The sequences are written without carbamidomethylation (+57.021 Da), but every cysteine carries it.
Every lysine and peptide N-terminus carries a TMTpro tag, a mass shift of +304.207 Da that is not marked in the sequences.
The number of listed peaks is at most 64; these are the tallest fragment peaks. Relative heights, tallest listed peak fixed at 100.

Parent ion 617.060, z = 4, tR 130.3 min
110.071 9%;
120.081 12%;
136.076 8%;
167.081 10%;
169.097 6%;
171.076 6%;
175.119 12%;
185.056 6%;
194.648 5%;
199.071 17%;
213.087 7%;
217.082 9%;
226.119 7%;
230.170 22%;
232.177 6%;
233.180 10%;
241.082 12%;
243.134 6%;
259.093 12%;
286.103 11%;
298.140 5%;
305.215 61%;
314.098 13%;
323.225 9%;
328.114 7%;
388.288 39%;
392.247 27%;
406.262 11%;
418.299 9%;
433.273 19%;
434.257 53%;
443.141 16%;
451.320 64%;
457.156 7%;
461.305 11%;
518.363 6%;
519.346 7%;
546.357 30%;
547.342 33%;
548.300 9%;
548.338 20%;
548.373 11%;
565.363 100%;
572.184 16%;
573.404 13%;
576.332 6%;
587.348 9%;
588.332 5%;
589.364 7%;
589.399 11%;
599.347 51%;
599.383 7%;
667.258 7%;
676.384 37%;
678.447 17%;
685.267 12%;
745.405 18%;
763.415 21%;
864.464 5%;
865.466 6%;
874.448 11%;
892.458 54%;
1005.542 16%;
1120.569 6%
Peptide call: EIESEIDS[Phospho]EEELINK - 99%
Modified residues: phosphorylation on S8; Monoisotopic mass: 2464.2119 Da; Intensity explained: 54%; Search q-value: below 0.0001; Species: Homo sapiens; Observed mass: 2464.211 Da; Order taken from the database: S8-L12
Ions assigned:
451.32: y1
565.36: y2
678.45: y3
434.26: b1
547.34: b2
676.38: b3
763.42: b4
892.46: b5
1005.54: b6
1120.57: b7
548.34: y2-17
745.41: b4-18
874.45: b5-18
406.26: a1
519.35: a2
864.46: a5
199.07: internal ES-18
217.08: internal ES
241.08: internal EE-18
243.13: internal IE
259.09: internal EE
305.22: tag ion
865.47: a5 iso1

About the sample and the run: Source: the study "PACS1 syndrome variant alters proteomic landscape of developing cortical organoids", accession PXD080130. Organism(s): Homo sapiens. Conditions of this sample: material: cortical organoids. Digestion protease: trypsin. Acquisition details: instrument Orbitrap Fusion Lumos, fragmentation HCD.